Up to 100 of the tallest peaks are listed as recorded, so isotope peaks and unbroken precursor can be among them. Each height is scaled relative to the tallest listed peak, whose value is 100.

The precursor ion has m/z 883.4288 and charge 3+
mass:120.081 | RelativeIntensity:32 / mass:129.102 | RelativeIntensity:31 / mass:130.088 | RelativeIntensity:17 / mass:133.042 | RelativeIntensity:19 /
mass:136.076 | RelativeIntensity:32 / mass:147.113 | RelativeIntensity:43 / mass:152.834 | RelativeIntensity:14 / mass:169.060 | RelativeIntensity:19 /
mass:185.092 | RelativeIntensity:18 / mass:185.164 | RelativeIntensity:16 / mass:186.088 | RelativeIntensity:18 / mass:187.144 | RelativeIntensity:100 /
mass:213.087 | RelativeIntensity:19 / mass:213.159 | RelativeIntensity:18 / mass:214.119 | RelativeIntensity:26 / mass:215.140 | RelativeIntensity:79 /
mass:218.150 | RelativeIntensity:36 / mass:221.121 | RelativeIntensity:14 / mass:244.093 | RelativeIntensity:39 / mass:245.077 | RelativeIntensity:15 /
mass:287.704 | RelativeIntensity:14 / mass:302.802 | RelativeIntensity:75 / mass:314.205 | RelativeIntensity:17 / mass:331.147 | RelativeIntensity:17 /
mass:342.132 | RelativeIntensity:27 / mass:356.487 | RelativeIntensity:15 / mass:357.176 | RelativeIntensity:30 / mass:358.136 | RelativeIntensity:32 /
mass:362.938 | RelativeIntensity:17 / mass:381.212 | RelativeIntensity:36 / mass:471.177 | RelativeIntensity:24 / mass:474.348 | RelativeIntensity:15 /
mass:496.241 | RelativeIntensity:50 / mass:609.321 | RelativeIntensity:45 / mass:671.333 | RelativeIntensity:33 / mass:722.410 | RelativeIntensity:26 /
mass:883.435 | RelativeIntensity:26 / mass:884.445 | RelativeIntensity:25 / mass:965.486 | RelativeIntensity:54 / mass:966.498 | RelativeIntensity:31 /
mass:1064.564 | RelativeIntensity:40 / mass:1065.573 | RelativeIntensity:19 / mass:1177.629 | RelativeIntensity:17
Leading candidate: TIVNAGDPDEEGC(cam)LLVNEILDYAK (confidence 0.99)
Modified residues: carbamidomethylation on C13; Precursor mass error: -1.6 ppm; Share of listed intensity explained: 76%; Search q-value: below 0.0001; Protein: DNA topoisomerase (traE, B1VJ64); Taxon: Proteus mirabilis; Measured neutral mass: 2647.265 Da
Labelled peaks: 129.102 y1-H2O; 130.088 y1-NH3; 133.042 immonium C(cam); 136.076 immonium Y; 147.113 y1; 185.092 internal DP-CO; 185.164 internal IV-CO; 186.088 internal NA; 187.144 a2; 213.087 internal DP; 213.159 internal IV; 214.119 internal VN; 215.140 b2; 218.150 y2; 244.093 internal NE; 245.077 internal DE; 314.205 b3; 342.132 internal PDE; 357.176 internal NEI; 358.136 internal NAGD; 381.212 y3; 496.241 y4; 609.321 y5; 671.333 b7; 722.410 y6; 965.486 y8; 966.498 y8 isotope; 1064.564 y9; 1065.573 y9 isotope; 1177.629 y10

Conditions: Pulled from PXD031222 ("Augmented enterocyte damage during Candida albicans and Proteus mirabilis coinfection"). Species in the dataset: Candida albicans and Proteus mirabilis HI4320. The sample: strain: HI4320; medium: KBM cell culture medium; treatment: none (unconditioned medium); time: 5 h. Digestion: trypsin. The data come from Q Exactive HF.